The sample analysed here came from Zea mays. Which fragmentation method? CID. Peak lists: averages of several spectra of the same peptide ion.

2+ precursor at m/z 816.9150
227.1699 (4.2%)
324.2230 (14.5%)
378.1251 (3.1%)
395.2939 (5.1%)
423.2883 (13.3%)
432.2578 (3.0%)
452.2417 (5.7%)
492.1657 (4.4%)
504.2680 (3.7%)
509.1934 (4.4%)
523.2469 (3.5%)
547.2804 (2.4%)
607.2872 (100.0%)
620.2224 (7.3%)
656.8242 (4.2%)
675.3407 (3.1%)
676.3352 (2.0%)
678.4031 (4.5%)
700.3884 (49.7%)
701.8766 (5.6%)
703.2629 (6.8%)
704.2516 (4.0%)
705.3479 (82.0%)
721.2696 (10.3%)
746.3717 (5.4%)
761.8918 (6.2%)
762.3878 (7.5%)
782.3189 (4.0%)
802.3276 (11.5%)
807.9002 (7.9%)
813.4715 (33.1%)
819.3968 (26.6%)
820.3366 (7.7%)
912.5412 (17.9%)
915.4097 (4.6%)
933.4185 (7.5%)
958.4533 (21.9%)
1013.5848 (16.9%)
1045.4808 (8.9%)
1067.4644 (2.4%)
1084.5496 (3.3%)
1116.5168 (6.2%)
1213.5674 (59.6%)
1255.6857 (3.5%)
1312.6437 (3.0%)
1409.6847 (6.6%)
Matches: {"DDFGGQTVLPVSELR": 0.99}
Calculated mass: 1631.8155 Da
Matched intensity: 33%
Bond coverage: 8 of 14
Order taken from the database: P10-V11, S12-R15
Identified fragments:
378.1251 b3
492.1657 b5
504.2680 y4
620.2224 b6
700.3884 y6
701.8766 y13(2+)
703.2629 b7-H2O
721.2696 b7
802.3276 b8-H2O
807.9002 precursor-H2O(2+)
813.4715 y7
820.3366 b8
912.5412 y8
915.4097 b9-H2O
933.4185 b9
1013.5848 y9
1255.6857 y12